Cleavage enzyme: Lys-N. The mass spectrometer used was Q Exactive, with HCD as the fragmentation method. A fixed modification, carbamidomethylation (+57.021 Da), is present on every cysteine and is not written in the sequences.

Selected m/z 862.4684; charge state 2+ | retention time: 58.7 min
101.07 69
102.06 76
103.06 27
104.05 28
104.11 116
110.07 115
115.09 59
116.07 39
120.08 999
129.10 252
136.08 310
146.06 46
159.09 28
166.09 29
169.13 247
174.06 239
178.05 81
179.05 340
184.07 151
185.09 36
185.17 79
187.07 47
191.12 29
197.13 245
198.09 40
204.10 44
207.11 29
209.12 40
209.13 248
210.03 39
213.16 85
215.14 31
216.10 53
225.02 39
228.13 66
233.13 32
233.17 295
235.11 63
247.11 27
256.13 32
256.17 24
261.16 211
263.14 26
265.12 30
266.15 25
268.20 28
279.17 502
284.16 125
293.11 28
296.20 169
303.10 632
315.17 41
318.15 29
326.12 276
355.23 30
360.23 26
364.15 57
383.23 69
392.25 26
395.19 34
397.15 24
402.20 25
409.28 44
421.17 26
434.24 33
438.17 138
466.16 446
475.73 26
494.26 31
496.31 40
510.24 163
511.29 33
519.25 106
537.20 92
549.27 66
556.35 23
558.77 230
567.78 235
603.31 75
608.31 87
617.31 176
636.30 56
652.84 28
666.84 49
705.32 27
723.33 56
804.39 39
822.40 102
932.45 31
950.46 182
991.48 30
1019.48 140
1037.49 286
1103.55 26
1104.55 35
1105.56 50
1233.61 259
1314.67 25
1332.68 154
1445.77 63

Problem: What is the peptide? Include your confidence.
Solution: KSFADSSVQSPVVLFL
Reliability: 99%

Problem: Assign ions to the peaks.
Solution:
279.17  y2
392.25  y3
434.24  b4
549.27  b5
636.30  b6
723.33  b7
822.40  b8
950.46  b9
475.73  b9 2+
1037.49  b10
519.25  b10 2+
567.78  b11 2+
1233.61  b12
617.31  b12 2+
1332.68  b13
666.84  b13 2+
1445.77  b14
261.16  y2-H2O
705.32  b7-H2O
804.39  b8-H2O
932.45  b9-H2O
1019.48  b10-H2O
510.24  b10-H2O 2+
558.77  b11-H2O 2+
608.31  b12-H2O 2+
1314.67  b13-H2O
266.15  SPV-H2O internal
284.16  SPV internal
296.20  PVV internal
315.17  SVQ internal
360.23  VLF internal
383.23  SPVV internal
402.20  SSVQ internal
409.28  PVVL internal
421.17  SFAD internal
556.35  PVVLF internal
101.07  imm. Q
120.08  imm. F

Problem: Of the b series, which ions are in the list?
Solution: b4, b5, b6, b7, b8, b9, b10, b11, b12, b13 and b14.

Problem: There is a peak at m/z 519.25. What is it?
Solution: For m/z 519.25, the assignment is b10 2+: the first 10 residues (KSFADSSVQS), charge 2+.